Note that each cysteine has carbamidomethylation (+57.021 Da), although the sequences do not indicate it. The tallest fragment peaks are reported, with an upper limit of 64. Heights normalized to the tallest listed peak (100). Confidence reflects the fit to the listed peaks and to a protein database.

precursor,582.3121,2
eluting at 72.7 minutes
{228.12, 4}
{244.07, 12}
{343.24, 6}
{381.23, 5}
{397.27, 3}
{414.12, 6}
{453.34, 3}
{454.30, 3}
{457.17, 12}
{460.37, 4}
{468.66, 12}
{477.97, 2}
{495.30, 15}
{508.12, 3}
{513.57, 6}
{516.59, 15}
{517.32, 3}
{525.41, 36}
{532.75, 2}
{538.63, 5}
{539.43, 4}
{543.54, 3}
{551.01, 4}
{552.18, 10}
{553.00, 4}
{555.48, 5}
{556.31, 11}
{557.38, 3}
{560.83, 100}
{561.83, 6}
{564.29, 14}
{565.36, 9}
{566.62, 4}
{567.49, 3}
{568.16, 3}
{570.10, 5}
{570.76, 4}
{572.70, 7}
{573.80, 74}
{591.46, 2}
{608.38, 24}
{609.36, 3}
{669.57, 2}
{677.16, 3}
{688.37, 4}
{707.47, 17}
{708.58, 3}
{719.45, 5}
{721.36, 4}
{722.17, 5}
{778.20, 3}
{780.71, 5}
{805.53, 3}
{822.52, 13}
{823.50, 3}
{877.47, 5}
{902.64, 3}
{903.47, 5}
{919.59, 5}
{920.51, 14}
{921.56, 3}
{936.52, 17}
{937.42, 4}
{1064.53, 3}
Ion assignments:
parent-H2O²⁺: 573.80
y9²⁺: 525.41
y5: 608.38
y6: 707.47
y8: 936.52
y4: 495.30
y9-H2O²⁺: 516.59
b8: 920.51
y7: 822.52
y8²⁺: 468.66
y2: 244.07
b4: 457.17
b5: 556.31
y8-NH3: 919.59
y3: 381.23
b8-NH3: 903.47
b2: 228.12
y8+i: 937.42
y6+i: 708.58
y7-NH3: 805.53
y5+i: 609.36
y7+i: 823.50
b5+i: 557.38
b8+i: 921.56
Match: [Carbamyl]-ALNDVLNHPK
Chance of being right: 75%
Precursor neutral mass: 1162.610 Da

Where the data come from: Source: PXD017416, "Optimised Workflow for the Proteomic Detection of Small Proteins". The sample material stems from Bacillus subtilis subsp. subtilis str. 168. The proteins underwent trypsin digestion. Frag. method: CID. Fragments were measured at unit resolution, so match them within 0.5 m/z.